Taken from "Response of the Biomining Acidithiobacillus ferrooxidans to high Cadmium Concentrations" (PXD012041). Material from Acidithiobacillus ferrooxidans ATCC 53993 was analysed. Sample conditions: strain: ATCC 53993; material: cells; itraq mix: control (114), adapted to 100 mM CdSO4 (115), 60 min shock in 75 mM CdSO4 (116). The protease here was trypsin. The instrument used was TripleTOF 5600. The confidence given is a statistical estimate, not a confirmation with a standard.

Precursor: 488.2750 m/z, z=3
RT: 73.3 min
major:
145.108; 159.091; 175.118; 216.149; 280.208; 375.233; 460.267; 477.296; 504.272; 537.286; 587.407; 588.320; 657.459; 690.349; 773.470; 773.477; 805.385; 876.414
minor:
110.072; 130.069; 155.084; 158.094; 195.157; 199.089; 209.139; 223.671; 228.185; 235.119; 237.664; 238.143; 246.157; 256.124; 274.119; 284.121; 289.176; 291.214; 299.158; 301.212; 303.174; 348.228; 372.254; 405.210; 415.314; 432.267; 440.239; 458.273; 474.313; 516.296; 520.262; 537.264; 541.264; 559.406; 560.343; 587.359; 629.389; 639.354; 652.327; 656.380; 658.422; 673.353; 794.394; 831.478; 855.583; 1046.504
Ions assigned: tag ion 145.11, y1-NH3 158.09, imm(W) 159.09, y1 175.12, b2²⁺ 237.66, y3 375.23, y4 504.27, a3 559.41, b3 587.41, b8²⁺ 588.32, y5 690.35, b5 773.48, y6 805.39, y7 876.41, y9 1046.50
Leading candidate: [iTRAQ4plex]-K[iTRAQ4plex]GIADWESLR (firm)
Mods: an iTRAQ 4-plex tag on the N-terminus and an iTRAQ 4-plex tag on K1
Chemical formula: C60[13C]6H107N17[15N]2O18
Precursor mass error: -10.4 ppm
Cleavages seen: 9 of 9
Order not shown by the fragments: none